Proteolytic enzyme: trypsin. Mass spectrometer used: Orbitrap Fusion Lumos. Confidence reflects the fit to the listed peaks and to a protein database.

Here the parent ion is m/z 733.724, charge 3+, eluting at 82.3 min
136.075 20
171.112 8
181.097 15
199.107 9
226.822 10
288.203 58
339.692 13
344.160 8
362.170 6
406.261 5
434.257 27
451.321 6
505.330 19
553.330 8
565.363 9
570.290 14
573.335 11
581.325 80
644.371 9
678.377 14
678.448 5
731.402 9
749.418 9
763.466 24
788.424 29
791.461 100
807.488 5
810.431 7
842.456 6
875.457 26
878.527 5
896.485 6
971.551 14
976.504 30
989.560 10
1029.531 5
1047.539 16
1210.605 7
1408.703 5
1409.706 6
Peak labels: {"136.075": "Imm-Y", "171.112": "internal GL", "181.097": "internal PT-H2O", "199.107": "internal PT", "288.203": "y2", "344.160": "internal PTY-H2O", "362.170": "internal PTY", "406.261": "a1", "434.257": "b1", "553.330": "a2", "573.335": "y5", "581.325": "b2", "644.371": "y6", "678.377": "b3", "731.402": "y7", "763.466": "a4", "788.424": "y8", "791.461": "b4", "875.457": "y9", "971.551": "b6-H2O", "976.504": "y10", "989.560": "b6", "1029.531": "y11-H2O", "1047.539": "y11", "1210.605": "y12", "1408.703": "y14", "1409.706": "y14 M+1"}
Putative peptide: (tmtpro)-EFPLPTYATSGSAGLDLR - high, 99%
Theoretical neutral mass: 2198.1544 Da; Matched intensity: 83%; Bonds covered: 13 of 17; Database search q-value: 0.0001; Neutral mass: 2198.150 Da
Further peaks fit a co-eluting peptide: (tmtpro)-TVPM(ox)FNEALAELNK(tmtpro) [z=3] - y1 451.321, b2 505.330, y2 565.363, y3 678.448, b4 749.418, y4 807.488, y5 878.527, b5 896.485